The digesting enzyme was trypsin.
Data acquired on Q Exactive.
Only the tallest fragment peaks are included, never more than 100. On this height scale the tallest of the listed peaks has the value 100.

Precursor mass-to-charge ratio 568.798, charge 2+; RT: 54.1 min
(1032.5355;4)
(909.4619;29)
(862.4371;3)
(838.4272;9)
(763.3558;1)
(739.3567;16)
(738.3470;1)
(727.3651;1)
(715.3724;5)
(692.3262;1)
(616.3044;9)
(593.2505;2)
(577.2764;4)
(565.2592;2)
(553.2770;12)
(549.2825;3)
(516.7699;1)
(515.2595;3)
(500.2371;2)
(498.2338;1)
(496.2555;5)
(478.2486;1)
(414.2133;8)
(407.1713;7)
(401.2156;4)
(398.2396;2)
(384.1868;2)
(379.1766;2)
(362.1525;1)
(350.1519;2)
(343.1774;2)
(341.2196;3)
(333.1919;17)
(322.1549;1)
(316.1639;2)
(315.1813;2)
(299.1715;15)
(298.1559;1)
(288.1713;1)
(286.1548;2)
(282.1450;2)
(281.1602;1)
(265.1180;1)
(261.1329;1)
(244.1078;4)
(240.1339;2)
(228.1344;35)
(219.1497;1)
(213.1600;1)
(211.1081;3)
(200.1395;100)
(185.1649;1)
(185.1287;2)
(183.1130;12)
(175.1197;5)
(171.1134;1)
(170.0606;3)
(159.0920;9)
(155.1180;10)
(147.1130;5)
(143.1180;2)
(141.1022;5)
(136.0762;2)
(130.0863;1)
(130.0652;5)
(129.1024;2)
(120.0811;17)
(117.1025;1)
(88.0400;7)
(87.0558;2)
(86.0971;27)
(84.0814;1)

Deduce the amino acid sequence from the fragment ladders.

A neutral mass of 1135.581 Da follows from the precursor at m/z 568.798 with charge 2+.

Starting from water plus a proton (19.018), the y series reads from the C-terminus:
y1 147.1130: +128.0952 = K
y2 333.1919: +186.0789 = W
y3 496.2555: +163.0636 = Y
y4 553.2770: +57.0215 = G
y5 739.3567: +186.0797 = W
y6 838.4272: +99.0705 = V
y7 909.4619: +71.0347 = A
MH+ - last y ion: 227.13 = possibly A + R, or L/I + N, or Q + V (order not shown)

b series, reading in from the N-terminus, initial value a proton (1.007):
b2 228.1344: +227.1271 = possibly A + R, or L/I + N, or Q + V (order not shown)
b3 299.1715: +71.0371 = A
b4 398.2396: +99.0681 = V

These steps get as far as [227.1271]AVWGYWK, leaving the gaps open.

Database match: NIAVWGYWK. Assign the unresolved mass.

227.1271: NI, 227.127 by calculation
The peptide's calculated mass is 1135.581 Da.

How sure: 0.99
Peak labels: 84.0814 imm. K-NH3, 86.0971 imm. L/I, 87.0558 a1, 129.1024 y1-H2O, 130.0863 y1-NH3, 136.0762 imm. Y, 143.1180 internal AV-CO, 147.1130 y1, 159.0920 imm. W, 171.1134 internal AV, 185.1287 internal IA, 200.1395 a2, 211.1081 b2-NH3, 228.1344 b2, 244.1078 internal WG, 281.1602 b3-H2O, 282.1450 b3-NH3, 286.1548 internal VW, 299.1715 b3, 315.1813 y2-H2O, 316.1639 y2-NH3, 322.1549 internal YW-CO, 333.1919 y2, 343.1774 internal VWG, 350.1519 internal YW, 398.2396 b4, 407.1713 internal WGY, 414.2133 internal AVWG, 478.2486 y3-H2O, 496.2555 y3, 553.2770 y4, 593.2505 internal WGYW, 739.3567 y5, 838.4272 y6, 909.4619 y7
Another precursor seems to contribute: VQLVGDDLFVTNPER, 3+, precursor 567.96. Ions: 175.1197 y1, 341.2196 b3, 401.2156 y3, 515.2595 y4, 616.3044 y5, 715.3724 y6, 727.3651 b7, 862.4371 y7